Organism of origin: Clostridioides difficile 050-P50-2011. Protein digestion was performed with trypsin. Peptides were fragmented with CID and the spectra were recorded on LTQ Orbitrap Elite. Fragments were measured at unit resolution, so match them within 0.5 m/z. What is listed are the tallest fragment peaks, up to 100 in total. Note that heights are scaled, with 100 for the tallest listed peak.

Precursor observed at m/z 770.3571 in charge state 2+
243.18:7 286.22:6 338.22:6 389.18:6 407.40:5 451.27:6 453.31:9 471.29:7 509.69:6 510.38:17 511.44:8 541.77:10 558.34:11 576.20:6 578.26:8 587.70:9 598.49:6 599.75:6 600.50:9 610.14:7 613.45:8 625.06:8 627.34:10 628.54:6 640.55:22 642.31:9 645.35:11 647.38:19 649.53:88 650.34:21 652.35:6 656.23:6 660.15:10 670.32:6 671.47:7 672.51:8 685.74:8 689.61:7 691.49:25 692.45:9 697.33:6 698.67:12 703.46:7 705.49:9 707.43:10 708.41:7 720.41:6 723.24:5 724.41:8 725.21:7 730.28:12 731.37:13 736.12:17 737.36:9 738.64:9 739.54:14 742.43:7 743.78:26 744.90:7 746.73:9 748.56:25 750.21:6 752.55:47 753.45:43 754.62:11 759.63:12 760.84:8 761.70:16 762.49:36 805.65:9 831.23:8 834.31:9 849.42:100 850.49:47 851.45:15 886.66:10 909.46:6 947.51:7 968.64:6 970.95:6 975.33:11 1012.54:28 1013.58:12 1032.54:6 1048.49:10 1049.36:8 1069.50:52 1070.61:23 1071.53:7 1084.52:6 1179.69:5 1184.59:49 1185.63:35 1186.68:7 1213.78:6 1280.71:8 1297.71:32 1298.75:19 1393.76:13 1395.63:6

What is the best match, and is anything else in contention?
EILDGYSDEEEIK
Probability: 0.99
Alternatives: nothing close

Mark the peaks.
849.42 (y7); 649.53 (y11²⁺); 1069.50 (y9); 1184.59 (y10); 850.49 (y7 isotope); 762.49 (y6); 1185.63 (y10 isotope); 1297.71 (y11); 1012.54 (y8); 691.49 (b6); 1070.61 (y9 isotope); 647.38 (y5); 1298.75 (y11 isotope); 510.38 (b5-H2O); 761.70 (precursor-H2O²⁺); 1393.76 (b12 or y12-NH3); 1013.58 (y8 isotope); 692.45 (b6 isotope); 453.31 (b4-H2O); 1280.71 (b11 or y11-NH3); 511.44 (b5-H2O isotope); 243.18 (b2); 471.29 (b4); 389.18 (y3); 338.22 (b3-H2O)

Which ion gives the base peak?
m/z 849.42 is identified as y7, representing the last 7 residues (SDEEEIK), charge 1+.

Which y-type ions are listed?
y3, y5, y6, y7, y8, y9, y10 and y11.

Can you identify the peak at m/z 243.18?
m/z 243.18 corresponds to b2, i.e. the first 2 residues (EI), charge 1+.